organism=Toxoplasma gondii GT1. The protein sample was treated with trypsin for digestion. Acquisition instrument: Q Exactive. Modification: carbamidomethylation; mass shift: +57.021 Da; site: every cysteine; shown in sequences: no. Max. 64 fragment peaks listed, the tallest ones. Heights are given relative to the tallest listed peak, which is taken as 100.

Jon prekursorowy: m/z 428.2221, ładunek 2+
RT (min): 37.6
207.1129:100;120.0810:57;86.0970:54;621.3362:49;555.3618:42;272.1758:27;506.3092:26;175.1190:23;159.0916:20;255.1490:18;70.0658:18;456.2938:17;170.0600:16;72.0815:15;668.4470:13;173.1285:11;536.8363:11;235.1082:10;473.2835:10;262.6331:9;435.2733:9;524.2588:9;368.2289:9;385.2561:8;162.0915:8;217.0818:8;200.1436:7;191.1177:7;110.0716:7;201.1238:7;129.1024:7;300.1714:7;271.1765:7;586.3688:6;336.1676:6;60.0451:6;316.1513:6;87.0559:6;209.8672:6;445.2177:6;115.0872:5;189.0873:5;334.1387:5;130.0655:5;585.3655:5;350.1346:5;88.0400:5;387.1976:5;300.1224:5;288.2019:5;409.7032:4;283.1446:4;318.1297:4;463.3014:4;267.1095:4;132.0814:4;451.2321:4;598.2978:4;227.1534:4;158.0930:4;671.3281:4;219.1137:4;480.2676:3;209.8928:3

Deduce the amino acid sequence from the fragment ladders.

With a charge of 2+, the precursor at m/z 428.2221 amounts to 854.430 Da as a neutral molecule.

From a start of water plus a proton (19.018), the y ions read from the C-terminal end:
y1 175.1190: +156.1012 = R
y2 288.2019: +113.0829 = L/I
y3 435.2733: +147.0714 = F
y4 506.3092: +71.0359 = A
y5 621.3362: +115.0270 = D
How far from the last y ion to MH+? 234.10 = maybe A + Y, or F + S, or H + P; order not shown

The b-ion series, read from the N-terminus, with a start of 1.007 (one proton):
b2 235.1082: +234.1009 = maybe A + Y, or F + S, or H + P; order not shown
b3 350.1346: +115.0264 = D

The steps fix <234.1009>DAFLR, where a mass stands for residues that they leave open. Read L as L or I.

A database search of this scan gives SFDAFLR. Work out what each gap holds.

234.1009 = SF (calculated 234.100)
Total: 854.429 Da calculated, 854.430 Da from the precursor.

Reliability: 0.99
Ions assigned: 60.0451 a1, 86.0970 Imm-L/I, 88.0400 Imm-D, 120.0810 Imm-F, 158.0930 y1-NH3, 175.1190 y1, 191.1177 internal AF-CO, 207.1129 a2, 219.1137 internal AF, 235.1082 b2, 271.1765 y2-NH3, 288.2019 y2, 334.1387 internal FDA, 350.1346 b3, 435.2733 y3, 506.3092 y4, 621.3362 y5